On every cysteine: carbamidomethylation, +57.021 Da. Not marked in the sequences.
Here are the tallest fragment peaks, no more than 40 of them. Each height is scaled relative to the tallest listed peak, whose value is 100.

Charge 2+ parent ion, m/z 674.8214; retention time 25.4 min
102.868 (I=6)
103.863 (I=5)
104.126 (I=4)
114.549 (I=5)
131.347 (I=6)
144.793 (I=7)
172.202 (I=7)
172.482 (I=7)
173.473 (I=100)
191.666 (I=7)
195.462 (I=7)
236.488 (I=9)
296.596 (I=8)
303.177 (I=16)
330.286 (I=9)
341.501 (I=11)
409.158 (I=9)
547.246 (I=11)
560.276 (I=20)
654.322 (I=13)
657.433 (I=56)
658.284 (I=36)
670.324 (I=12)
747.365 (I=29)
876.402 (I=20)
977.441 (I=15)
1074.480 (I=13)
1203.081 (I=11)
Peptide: GSINTESIEDQR
Posterior probability: 90%
Modified residues: none
Formula: C53H89N17O24
Monoisotopic mass: 1347.6266 Da
Mass error: +1.2 ppm
Bond coverage: 5 of 11
From protein: Phospho-2-dehydro-3-deoxyheptonate aldolase (aro3, B6JV24)
Protein's organism: Schizosaccharomyces japonicus
Peptide ends: one end was not made by the enzyme
Order not shown by the fragments: G1-N4, S7-I8, E9-D10, Q11-R12
Ions assigned:
102.868 (I=6) unassigned
103.863 (I=5) unassigned
104.126 (I=4) unassigned
114.549 (I=5) unassigned
131.347 (I=6) unassigned
144.793 (I=7) unassigned
172.202 (I=7) unassigned
172.482 (I=7) unassigned
173.473 (I=100) unassigned
191.666 (I=7) unassigned
195.462 (I=7) unassigned
236.488 (I=9) unassigned
296.596 (I=8) unassigned
303.177 (I=16) y_2
330.286 (I=9) unassigned
341.501 (I=11) unassigned
409.158 (I=9) unassigned
547.246 (I=11) y_4
560.276 (I=20) unassigned
654.322 (I=13) unassigned
657.433 (I=56) unassigned
658.284 (I=36) unassigned
670.324 (I=12) unassigned
747.365 (I=29) y_6
876.402 (I=20) y_7
977.441 (I=15) y_8
1074.480 (I=13) unassigned
1203.081 (I=11) unassigned

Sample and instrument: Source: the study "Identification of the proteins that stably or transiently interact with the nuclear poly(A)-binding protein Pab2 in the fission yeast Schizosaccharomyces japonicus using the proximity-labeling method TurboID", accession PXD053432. Sampled organism(s): Schizosaccharomyces japonicus. Experimental condition: material: vegetative cells; genotype: parental strain (untagged); treatment: no bait (parental control); extract: streptavidin enrichment of biotinylated proteins. Enzyme used for proteolysis: trypsin. Data were collected with HCD fragmentation on Orbitrap Fusion.